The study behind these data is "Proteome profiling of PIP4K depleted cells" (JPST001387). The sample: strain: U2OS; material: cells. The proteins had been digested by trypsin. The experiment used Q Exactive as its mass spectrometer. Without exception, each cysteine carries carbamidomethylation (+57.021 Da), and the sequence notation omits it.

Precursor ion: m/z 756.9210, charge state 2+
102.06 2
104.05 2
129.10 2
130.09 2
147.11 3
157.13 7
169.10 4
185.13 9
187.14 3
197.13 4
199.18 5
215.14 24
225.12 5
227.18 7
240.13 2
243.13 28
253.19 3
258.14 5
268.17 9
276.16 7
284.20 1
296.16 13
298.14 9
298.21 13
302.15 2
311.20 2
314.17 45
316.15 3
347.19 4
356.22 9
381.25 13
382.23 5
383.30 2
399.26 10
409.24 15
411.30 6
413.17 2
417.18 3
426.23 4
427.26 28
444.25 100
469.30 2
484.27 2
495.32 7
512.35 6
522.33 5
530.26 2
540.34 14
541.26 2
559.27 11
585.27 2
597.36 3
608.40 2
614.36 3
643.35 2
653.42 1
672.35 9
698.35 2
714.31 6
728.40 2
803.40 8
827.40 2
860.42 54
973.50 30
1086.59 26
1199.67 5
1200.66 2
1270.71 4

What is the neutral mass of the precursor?
By the relation M = (m/z − 1.00728) × 2, M is 1511.827 Da.

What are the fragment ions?
y1 +K (147.11), y2 +E (276.16), y3 +A (347.19), y4 +P (444.25), y5 +D (559.27), y6 +L (672.35), y7 +M (803.40), y8 +G (860.42), y9 +L (973.50), y10 +L (1086.59), y11 +I (1199.67), y12 +A (1270.71), b2 +EL (243.13), b3 +A (314.17), b4 +I (427.26), b5 +L (540.34), b6 +L (653.42), y1-H2O (129.10), y1-NH3 (130.09), y2-H2O (258.14), y4-H2O (426.23), y5-H2O (541.26), b2-H2O (225.12), b3-H2O (296.16), b4-H2O (409.24), b5-H2O (522.33), a1 (102.06), a2 (215.14), a4 (399.26), a5 (512.35), internal LA-CO (157.13), internal PA (169.10), internal LA (185.13), internal IL-CO (199.18), internal IL (227.18), internal LLG (284.20), internal PAE (298.14), internal LAI (298.21), internal LGM (302.15), internal LAIL (411.30), internal DPAE (413.17), internal GMLD (417.18), imm(M) (104.05)

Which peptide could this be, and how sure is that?
- ELAILLGMLDPAEK (almost certain, 99%)

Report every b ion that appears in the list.
b2, b3, b4, b5 and b6.